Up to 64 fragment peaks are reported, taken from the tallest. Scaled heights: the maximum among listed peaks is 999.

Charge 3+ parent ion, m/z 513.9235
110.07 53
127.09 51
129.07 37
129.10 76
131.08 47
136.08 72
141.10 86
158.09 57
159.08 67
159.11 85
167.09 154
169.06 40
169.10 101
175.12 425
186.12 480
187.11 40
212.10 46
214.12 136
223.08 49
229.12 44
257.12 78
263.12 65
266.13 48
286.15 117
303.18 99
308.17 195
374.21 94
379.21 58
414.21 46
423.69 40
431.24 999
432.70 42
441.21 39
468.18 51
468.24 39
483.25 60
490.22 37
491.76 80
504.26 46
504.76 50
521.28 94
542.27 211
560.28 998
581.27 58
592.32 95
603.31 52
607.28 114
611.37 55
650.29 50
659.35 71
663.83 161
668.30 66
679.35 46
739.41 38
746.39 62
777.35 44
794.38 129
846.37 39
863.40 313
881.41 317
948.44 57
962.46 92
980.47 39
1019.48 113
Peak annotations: 175.12: y_1, 303.18: y_2, 374.21: y_3, 431.24: y_4, 560.28: y_5, 659.35: y_6, 746.39: y_7, 948.44: y_9, 1019.48: y_10, 607.28: y_11++, 663.83: y_12++, 214.12: b_2, 521.28: b_4, 592.32: b_5, 679.35: b_6, 794.38: b_7, 881.41: b_8, 441.21: b_8++, 158.09: y_1-NH3, 286.15: y_2-NH3, 414.21: y_4-NH3, 542.27: y_5-H2O, 777.35: b_7-NH3, 863.40: b_8-H2O, 432.70: b_8-NH3++, 962.46: b_9-H2O, 186.12: a_2, 129.07: int(GA), 131.08: int(AS-CO), 159.08: int(AS), 159.11: int(SV-CO), 169.10: int(SV-H2O), 187.11: int(SV), 229.12: int(VE), 257.12: int(GAQ), 266.13: int(H[Carbamidomethyl]A), 308.17: int(IH[Carbamidomethyl]), 379.21: int(IH[Carbamidomethyl]A), 468.18: int(H[Carbamidomethyl]ASD), 110.07: H immonium
Top candidate: NVIH[Carbamidomethyl]ASDSVEGAQR, 90%
Matched intensity: 82%
Bonds covered: 12 of 13
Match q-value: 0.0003
Source protein: Nucleoside diphosphate kinase, mitochondrial (NME4, O00746)
Position in protein: 148-161
Measured neutral mass: 1538.749 Da

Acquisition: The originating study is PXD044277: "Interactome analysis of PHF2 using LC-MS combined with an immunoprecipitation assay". Biological source: Homo sapiens. HepG2 cells transfected with Flag/SBP-PHF2; anti-Flag or streptavidin affinity pull-down; SDS-PAGE, in-gel reduction, alkylation and trypsin digestion; nanoLC (Easy nLC-1000) Q Exactive, data-dependent top-20 MS/MS, 70 min gradient. Recorded for this sample: strain: HepG2; material: cells; genotype: overexpression of Flag/SBP-tagged PHF2; extract: anti-Flag affinity pull-down; treatment: bait: Flag/SBP-PHF2. The peptides come from proteins digested with trypsin. Spectra were recorded on Q Exactive using HCD fragmentation.